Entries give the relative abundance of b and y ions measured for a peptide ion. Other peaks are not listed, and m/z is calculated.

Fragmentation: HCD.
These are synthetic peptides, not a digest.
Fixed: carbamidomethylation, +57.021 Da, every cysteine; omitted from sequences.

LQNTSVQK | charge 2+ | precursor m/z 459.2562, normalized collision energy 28
-----
147.113 (8) "y1"
242.150 (40) "b2"
275.171 (8) "y2"
356.193 (3) "b3"
374.240 (3) "y3"
402.714 (11) "y7 2+"
461.272 (8) "y4"
562.320 (12) "y5"
676.362 (100) "y6"
804.421 (14) "y7"
-----

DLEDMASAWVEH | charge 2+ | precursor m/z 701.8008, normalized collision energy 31
-----
156.077 (57) "y1"
229.118 (100) "b2"
285.119 (43) "y2"
358.161 (28) "b3"
384.188 (45) "y3"
473.188 (46) "b4"
570.267 (35) "y4"
604.228 (8) "b5"
641.304 (26) "y5"
675.265 (6) "b6"
728.336 (71) "y6"
762.297 (3) "b7"
799.373 (65) "y7"
930.414 (27) "y8"
1019.414 (3) "b9"
1045.441 (45) "y9"
1174.483 (22) "y10"
-----

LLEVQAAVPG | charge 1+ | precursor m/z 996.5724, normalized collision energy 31
-----
173.092 (11) "y2"
227.175 (48) "b2"
272.160 (3) "y3"
343.198 (1) "y4"
356.218 (100) "b3"
455.286 (63) "b4"
583.345 (39) "b5"
654.382 (57) "b6"
725.419 (96) "b7"
824.488 (19) "b8"
-----

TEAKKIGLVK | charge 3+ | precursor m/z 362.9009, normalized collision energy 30
-----
147.113 (100) "y1"
231.098 (94) "b2"
246.181 (53) "y2"
265.189 (5) "y5 2+"
302.135 (3) "b3"
329.237 (6) "y6 2+"
336.208 (6) "b6 2+"
359.265 (10) "y3"
393.284 (29) "y7 2+"
416.287 (100) "y4"
428.803 (83) "y8 2+"
470.795 (4) "b9 2+"
493.324 (21) "y9 2+"
529.371 (52) "y5"
657.466 (81) "y6"
785.561 (6) "y7"
841.514 (3) "b8"
-----

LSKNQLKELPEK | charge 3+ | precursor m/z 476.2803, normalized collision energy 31
-----
147.113 (22) "y1"
201.123 (8) "b2"
276.155 (3) "y2"
329.218 (2) "b3"
372.219 (3) "y6 2+"
373.208 (30) "y3"
406.753 (1) "b7 2+"
443.261 (2) "b4"
471.274 (5) "b8 2+"
486.292 (10) "y4"
527.816 (6) "b9 2+"
549.811 (20) "y9 2+"
571.320 (7) "b5"
576.343 (2) "b10 2+"
613.859 (35) "y10 2+"
615.335 (12) "y5"
640.864 (5) "b11 2+"
657.375 (100) "y11 2+"
684.404 (3) "b6"
743.430 (9) "y6"
856.514 (4) "y7"
941.541 (6) "b8"
984.572 (2) "y8"
1054.625 (2) "b9"
1098.615 (5) "y9"
-----

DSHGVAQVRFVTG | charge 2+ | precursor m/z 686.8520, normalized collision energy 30
-----
177.087 (8) "y2"
340.125 (28) "b3"
397.147 (40) "b4"
475.744 (12) "b9 2+"
496.215 (34) "b5"
549.278 (24) "b10 2+"
567.252 (8) "b6"
579.325 (12) "y5"
585.823 (93) "y11 2+"
598.812 (34) "b11 2+"
629.339 (16) "y12 2+"
649.336 (16) "b12 2+"
695.311 (8) "b7"
794.379 (6) "b8"
806.452 (21) "y7"
877.489 (75) "y8"
976.557 (25) "y9"
1033.579 (100) "y10"
-----

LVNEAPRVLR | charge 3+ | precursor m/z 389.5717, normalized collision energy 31
-----
175.119 (13) "y1"
213.160 (4) "b2"
288.203 (1) "y2"
320.716 (3) "y5 2+"
356.235 (14) "y6 2+"
387.271 (1) "y3"
420.756 (5) "y7 2+"
477.778 (100) "y8 2+"
527.312 (48) "y9 2+"
780.436 (2) "b7"
-----

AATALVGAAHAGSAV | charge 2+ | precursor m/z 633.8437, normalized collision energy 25
-----
118.086 (2) "y1"
143.081 (4) "b2"
189.123 (6) "y2"
244.129 (11) "b3"
276.155 (1) "y3"
315.166 (22) "b4"
404.214 (2) "y5"
428.250 (38) "b5"
476.764 (3) "y11 2+"
527.319 (20) "b6"
539.786 (3) "b13 2+"
541.273 (8) "y6"
562.807 (4) "y13 2+"
575.304 (2) "b14 2+"
584.340 (3) "b7"
612.310 (11) "y7"
655.377 (3) "b8"
683.347 (13) "y8"
726.414 (1) "b9"
740.369 (100) "y9"
839.437 (63) "y10"
863.473 (2) "b10"
934.510 (3) "b11"
952.521 (24) "y11"
991.532 (3) "b12"
1023.558 (8) "y12"
1078.564 (3) "b13"
1124.606 (3) "y13"
1149.601 (2) "b14"
-----

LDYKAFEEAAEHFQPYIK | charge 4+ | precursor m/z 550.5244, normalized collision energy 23
-----
147.113 (2) "y1"
229.118 (19) "b2"
434.216 (5) "b7 2+"
498.737 (4) "b8 2+"
520.313 (2) "y4"
531.274 (2) "y8 2+"
566.793 (9) "y9 2+"
602.311 (18) "y10 2+"
603.305 (7) "y15 3+"
657.660 (74) "y16 3+"
666.833 (16) "y11 2+"
696.002 (100) "y17 3+"
731.354 (5) "y12 2+"
738.382 (4) "b6"
795.440 (2) "y6"
804.888 (4) "y13 2+"
840.407 (12) "y14 2+"
867.425 (2) "b7"
970.447 (2) "b16 2+"
-----

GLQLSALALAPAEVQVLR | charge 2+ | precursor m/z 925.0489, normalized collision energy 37
-----
171.113 (17) "b2"
175.119 (23) "y1"
288.203 (5) "y2"
299.171 (36) "b3"
387.271 (5) "y3"
412.255 (9) "b4"
499.287 (3) "b5"
515.330 (5) "y4"
570.325 (7) "b6"
614.398 (24) "y5"
683.409 (4) "b7"
743.441 (2) "y6"
754.446 (6) "b8"
814.478 (2) "y7"
867.530 (2) "b9"
911.531 (100) "y8"
982.568 (66) "y9"
1095.652 (50) "y10"
1166.689 (46) "y11"
1279.773 (23) "y12"
1350.810 (13) "y13"
1437.842 (15) "y14"
1550.927 (3) "y15"
-----

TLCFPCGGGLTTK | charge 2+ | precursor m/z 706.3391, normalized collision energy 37
-----
147.113 (7) "y1"
215.139 (33) "b2"
248.160 (10) "y2"
349.208 (13) "y3"
375.170 (27) "b3"
397.197 (2) "y8 2+"
445.724 (26) "y9 2+"
462.292 (5) "y4"
519.314 (8) "y5"
576.335 (9) "y6"
599.273 (2) "y11 2+"
633.357 (29) "y7"
793.387 (23) "y8"
890.440 (100) "y9"
1037.508 (19) "y10"
1197.539 (7) "y11"
-----

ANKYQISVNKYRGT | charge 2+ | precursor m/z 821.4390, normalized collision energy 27
-----
314.182 (22) "b3"
477.246 (44) "b4"
496.251 (22) "y4"
605.304 (22) "b5"
664.852 (22) "y11 2+"
718.388 (33) "b6"
728.899 (67) "y12 2+"
733.399 (22) "b12 2+"
738.389 (33) "y6"
785.920 (11) "y13 2+"
837.458 (22) "y7"
924.490 (100) "y8"
1037.574 (56) "y9"
1165.632 (78) "y10"
1328.696 (56) "y11"
-----

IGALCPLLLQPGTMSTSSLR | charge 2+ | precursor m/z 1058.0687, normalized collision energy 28
-----
175.119 (3) "y1"
242.150 (12) "b3"
355.234 (5) "b4"
462.267 (2) "y4"
515.265 (12) "b5"
612.317 (4) "b6"
650.347 (3) "y6"
725.401 (20) "b7"
781.387 (4) "y7"
800.940 (13) "y15 2+"
838.486 (24) "b8"
880.955 (12) "y16 2+"
882.435 (3) "y8"
939.456 (3) "y9"
951.570 (12) "b9"
1036.509 (100) "y10"
1079.628 (17) "b10"
1164.568 (38) "y11"
1277.652 (34) "y12"
1390.736 (11) "y13"
1503.820 (3) "y14"
1600.873 (31) "y15"
1760.903 (3) "y16"
-----